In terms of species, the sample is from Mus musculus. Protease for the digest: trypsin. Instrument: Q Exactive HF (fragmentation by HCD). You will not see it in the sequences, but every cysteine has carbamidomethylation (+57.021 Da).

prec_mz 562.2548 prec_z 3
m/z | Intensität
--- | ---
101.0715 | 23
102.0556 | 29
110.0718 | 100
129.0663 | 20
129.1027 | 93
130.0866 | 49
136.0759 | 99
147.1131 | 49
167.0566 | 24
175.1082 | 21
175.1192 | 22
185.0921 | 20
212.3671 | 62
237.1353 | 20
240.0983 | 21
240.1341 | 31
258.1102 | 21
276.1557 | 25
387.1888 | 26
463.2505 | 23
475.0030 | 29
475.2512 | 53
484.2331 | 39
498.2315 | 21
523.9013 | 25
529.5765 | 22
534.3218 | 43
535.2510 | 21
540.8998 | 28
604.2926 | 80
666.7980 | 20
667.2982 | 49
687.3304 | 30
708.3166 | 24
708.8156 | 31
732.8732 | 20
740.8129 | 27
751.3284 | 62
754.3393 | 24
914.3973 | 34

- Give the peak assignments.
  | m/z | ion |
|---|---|
| 147.1131 | y(1) |
| 276.1557 | y(2) |
| 475.2512 | y(4) |
| 604.2926 | y(5) |
| 751.3284 | y(6) |
| 914.3973 | y(7) |
| 129.1027 | y(1)-H2O |
| 130.0866 | y(1)-NH3 |
| 387.1888 | y(3)-NH3 |
| 687.3304 | y(6)-CH4SO |
| 240.1341 | b(2)-NH3 |
| 185.0921 | b(3)-NH3++ |
| 754.3393 | b(6)-NH3 |
| 101.0715 | a(1) |
| 102.0556 | Imm-E |
| 136.0759 | Imm-Y |

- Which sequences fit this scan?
  QKEQQEYM[+15.9949]EAQEK (almost certain, 99%)

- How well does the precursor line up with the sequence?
  Theory gives m/z 562.2543; the error is then +0.9 ppm.